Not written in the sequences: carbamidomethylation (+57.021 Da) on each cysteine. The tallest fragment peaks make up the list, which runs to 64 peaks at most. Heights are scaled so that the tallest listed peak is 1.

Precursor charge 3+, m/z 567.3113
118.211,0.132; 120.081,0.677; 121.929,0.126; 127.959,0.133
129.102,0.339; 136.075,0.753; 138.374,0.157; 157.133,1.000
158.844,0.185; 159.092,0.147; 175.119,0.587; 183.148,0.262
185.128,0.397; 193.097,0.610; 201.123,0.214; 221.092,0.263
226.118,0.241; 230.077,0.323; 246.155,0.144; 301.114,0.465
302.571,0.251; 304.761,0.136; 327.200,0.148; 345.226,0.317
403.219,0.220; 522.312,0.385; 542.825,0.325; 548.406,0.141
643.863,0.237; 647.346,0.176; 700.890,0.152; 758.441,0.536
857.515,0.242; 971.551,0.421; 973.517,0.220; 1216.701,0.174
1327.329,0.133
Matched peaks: {"175.12": "y1 +R", "246.16": "y2 +A", "345.23": "y3 +V", "758.44": "y7", "857.52": "y8 +V", "971.55": "y9 +N", "542.83": "y10(2+) +L", "643.86": "y12(2+) +AM", "700.89": "y13(2+) +N", "185.13": "b2 +AL", "157.13": "a2", "301.11": "int(DNA)", "327.20": "int(LNV)"}
Suggested sequence: ALDNAMLNVGLKDVAR
Reliability: near certain, 99%
Other possibilities: none
PTMs: none
Molecular formula: C72H126N22O23S
Calculated mass: 1698.9087 Da
Precursor error: +2.0 ppm
Intensity explained: 44%
Bond coverage: 10 of 15
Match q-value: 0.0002
Protein: Alpha-1,4 glucan phosphorylase (ASPBRDRAFT_671154, A0A1L9UPZ3)
Position in protein: 142-157
Order not shown by the fragments: A1-L2, A5-M6, G10-D13

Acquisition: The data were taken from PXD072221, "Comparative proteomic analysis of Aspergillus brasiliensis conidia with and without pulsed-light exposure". The sample was prepared from Aspergillus brasiliensis CBS 101740. Protease for the digest: trypsin. The experiment used Q Exactive HF as its mass spectrometer.